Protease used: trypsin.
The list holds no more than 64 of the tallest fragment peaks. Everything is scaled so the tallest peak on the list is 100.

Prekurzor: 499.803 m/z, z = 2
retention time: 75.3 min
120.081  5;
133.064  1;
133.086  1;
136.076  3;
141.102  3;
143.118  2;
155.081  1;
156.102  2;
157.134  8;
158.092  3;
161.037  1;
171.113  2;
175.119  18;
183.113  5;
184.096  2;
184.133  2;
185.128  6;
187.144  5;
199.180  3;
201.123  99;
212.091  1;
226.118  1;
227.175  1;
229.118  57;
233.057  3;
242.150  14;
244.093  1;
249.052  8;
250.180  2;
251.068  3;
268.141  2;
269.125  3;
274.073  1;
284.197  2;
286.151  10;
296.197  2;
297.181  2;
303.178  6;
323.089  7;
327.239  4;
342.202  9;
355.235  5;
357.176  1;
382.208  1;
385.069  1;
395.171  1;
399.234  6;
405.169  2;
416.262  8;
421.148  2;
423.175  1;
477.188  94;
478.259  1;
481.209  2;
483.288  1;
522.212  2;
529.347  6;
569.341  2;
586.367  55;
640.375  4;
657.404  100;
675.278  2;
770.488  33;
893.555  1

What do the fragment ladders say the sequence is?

Precursor m/z 499.803, charge 2+, neutral mass 997.591 Da.

y series, read from the C-terminus, beginning at water plus a proton (19.018):
y1 175.119: +156.101 = R
y2 303.178: +128.059 = Q
y3 416.262: +113.084 = L/I
y4 529.347: +113.085 = L/I
y5 586.367: +57.020 = G
y6 657.404: +71.037 = A
y7 770.488: +113.084 = L/I
How far from the last y ion to MH+? 228.11 = possibly D + L/I, or E + V, or M + P

Here is the b series, read from the N-terminus and starting from a proton (1.007):
b2 229.118: +228.111 = possibly D + L/I, or E + V, or M + P
b3 342.202: +113.084 = L/I

Sequence with mass gaps: [228.111 Da]LAGLLQR. L = Leu or Ile.

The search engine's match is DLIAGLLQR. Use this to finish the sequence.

DL accounts for the 228.111 gap (calc. 228.111).
Peptide mass: 997.592 Da (calculated).

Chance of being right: 0.99
Fragment ions:
175.119	y1
303.178	y2
416.262	y3
529.347	y4
586.367	y5
657.404	y6
770.488	y7
229.118	b2
342.202	b3
158.092	y1-NH3
286.151	y2-NH3
399.234	y3-NH3
569.341	y5-NH3
640.375	y6-NH3
201.123	a2
143.118	int. GL-CO
157.134	int. IA-CO
171.113	int. GL
185.128	int. IA
199.180	int. LI-CO
227.175	int. LI
242.150	int. LQ
284.197	int. GLL
355.235	int. LLQ